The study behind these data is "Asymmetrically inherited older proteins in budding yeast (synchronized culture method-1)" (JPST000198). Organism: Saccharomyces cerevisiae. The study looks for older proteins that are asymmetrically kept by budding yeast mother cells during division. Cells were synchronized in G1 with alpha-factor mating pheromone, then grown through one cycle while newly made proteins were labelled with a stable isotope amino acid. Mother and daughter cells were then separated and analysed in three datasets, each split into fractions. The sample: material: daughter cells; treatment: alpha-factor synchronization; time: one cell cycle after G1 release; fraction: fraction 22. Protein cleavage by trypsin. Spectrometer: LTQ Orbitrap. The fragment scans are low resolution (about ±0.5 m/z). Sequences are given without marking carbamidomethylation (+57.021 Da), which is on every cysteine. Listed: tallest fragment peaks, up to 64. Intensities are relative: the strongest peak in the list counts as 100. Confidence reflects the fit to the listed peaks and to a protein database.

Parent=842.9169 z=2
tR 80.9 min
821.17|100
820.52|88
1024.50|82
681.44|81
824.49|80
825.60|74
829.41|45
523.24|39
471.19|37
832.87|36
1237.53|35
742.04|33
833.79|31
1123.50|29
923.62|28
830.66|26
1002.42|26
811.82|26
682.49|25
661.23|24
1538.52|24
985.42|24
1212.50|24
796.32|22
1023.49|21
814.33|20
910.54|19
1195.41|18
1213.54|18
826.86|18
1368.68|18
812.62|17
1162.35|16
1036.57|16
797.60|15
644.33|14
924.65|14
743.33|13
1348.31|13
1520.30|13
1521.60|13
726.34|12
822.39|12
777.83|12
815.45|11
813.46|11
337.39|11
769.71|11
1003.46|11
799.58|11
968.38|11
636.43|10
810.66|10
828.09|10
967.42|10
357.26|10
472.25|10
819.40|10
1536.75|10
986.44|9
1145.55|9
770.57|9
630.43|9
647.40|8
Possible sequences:
1. TTNMNVNNCIWALK(+6) - 99%
Mass error: +1.4 ppm
Explained intensity: 21%
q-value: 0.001
From protein: Mediator of RNA polymerase II transcription subunit 14 (RGR1, P19263)
Location: 171-184
Protein's organism: Saccharomyces cerevisiae
Neutral mass: 1683.819 Da
Residues the ladder does not order: W11-K14
Identified fragments: y4 = 523.24 | y5 = 636.43 | b6 = 661.23 | y12 2+ = 742.04 | y6 = 796.32 | y7 = 910.54 | y8 = 1024.50 | y9 = 1123.50 | b10 = 1162.35 | y10 = 1237.53 | y11 = 1368.68